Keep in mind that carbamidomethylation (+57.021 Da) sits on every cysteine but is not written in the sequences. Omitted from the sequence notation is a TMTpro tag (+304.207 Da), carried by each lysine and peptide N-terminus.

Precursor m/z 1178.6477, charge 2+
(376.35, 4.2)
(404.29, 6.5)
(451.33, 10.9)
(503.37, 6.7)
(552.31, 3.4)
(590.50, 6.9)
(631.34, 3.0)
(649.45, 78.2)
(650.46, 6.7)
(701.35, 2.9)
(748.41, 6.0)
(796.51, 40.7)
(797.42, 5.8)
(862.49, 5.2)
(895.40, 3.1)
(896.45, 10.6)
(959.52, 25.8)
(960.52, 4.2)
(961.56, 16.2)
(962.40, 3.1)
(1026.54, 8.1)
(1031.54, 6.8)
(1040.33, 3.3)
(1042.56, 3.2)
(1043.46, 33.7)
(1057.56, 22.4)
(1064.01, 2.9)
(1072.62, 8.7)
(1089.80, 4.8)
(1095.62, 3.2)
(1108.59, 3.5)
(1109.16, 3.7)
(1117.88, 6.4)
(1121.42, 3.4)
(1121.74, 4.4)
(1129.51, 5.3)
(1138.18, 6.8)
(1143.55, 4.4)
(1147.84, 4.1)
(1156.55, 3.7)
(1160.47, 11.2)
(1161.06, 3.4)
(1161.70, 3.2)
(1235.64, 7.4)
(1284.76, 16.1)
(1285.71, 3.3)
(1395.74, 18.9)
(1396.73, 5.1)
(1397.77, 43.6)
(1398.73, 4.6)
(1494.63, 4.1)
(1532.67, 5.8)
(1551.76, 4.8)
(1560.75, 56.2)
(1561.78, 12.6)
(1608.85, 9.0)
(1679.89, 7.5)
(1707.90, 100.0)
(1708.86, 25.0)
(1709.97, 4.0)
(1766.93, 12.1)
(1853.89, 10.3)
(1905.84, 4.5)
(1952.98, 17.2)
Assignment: VVSGTGGVCYLYFPTK
Posterior probability: 0.99
Elemental formula: C97[13C]14H172N20[15N]4O29S | Backbone bonds with an ion: 14 of 15 | Source protein: Peptidase C39-like domain-containing protein (KY5_1182c, A0A291Q361) | Species: Streptomyces formicae | Measured neutral mass: 2355.281 Da | Order not fixed by the main ion series: G4-T5
Peak identities:
451.33	y1
552.31	y2
649.45	y3
796.51	y4
959.52	y5
1072.62	y6
1235.64	y7
1395.74	y8
1551.76	y10
1608.85	y11
1766.93	y13
1853.89	y14
1952.98	y15
404.29	b1
503.37	b2
590.50	b3
748.41	b5
862.49	b7
961.56	b8
1121.74	b9
1284.76	b10
1397.77	b11
1560.75	b12
1707.90	b13
1905.84	b15
631.34	y3-H2O
376.35	a1
1679.89	a13
650.46	y3 isotope
797.42	y4 isotope
960.52	y5 isotope
962.40	b8 isotope
1285.71	b10 isotope
1396.73	y8 isotope
1398.73	b11 isotope
1561.78	b12 isotope
1708.86	b13 isotope

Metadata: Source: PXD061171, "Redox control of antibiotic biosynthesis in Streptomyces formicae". Organism of origin: Streptomyces formicae. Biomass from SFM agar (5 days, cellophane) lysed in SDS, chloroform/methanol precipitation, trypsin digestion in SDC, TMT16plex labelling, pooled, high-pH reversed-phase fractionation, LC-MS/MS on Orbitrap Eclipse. Sample details: material: whole-cell biomass; medium: SFM agar; time: 5 days growth. Proteins were subjected to digestion with trypsin. Setup: Orbitrap Eclipse, CID. Fragment tolerance: 0.5 m/z.